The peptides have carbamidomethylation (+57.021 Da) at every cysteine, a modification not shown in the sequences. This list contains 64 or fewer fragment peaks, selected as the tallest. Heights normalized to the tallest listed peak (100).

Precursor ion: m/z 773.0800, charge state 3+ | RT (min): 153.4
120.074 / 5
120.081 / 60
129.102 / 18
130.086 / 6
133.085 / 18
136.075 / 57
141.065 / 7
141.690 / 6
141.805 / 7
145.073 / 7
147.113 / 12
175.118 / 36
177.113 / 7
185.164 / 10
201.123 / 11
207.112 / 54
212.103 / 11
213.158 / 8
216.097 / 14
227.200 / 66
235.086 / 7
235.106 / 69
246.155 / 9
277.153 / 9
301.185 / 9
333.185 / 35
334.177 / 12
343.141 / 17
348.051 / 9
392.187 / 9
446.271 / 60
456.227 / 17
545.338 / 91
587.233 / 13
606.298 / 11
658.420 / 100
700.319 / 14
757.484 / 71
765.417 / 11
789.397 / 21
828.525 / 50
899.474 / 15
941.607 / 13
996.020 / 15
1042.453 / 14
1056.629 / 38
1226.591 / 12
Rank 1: SFVPNMIGGASQADLAVLVISAR via the M+1 peak [very likely, 90%]
Mods: none | Molecular formula: C102H170N28O31S | Calculated mass: 2315.2308 Da | Share of listed intensity explained: 69% | Bonds covered: 13 of 22 | Measured neutral mass: 2316.218 Da (M+1 peak) | Order not shown by the fragments: S1-F2, P4-I7, G8-A13
Marked peaks:
- imm. F, 120.081
- y1, 175.118
- VL-CO internal, 185.164
- IS internal, 201.123
- a2, 207.112
- PN internal, 212.103
- VL internal, 213.158
- SQ internal, 216.097
- b2, 235.106
- y2, 246.155
- y3, 333.185
- b3, 334.177
- PNM internal, 343.141
- y4, 446.271
- PNMI internal, 456.227
- y5, 545.338
- y6, 658.420
- y7, 757.484
- b7, 789.397
- y8, 828.525
- y9, 941.607
- y10, 1056.629

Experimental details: Taxonomy: Homo sapiens. Experimental condition: run type: fraction series; strain: HEK293; material: cells; dose: 1 mg peptide; fraction: 03. Digestion of the proteins employed trypsin. Frag. method: HCD.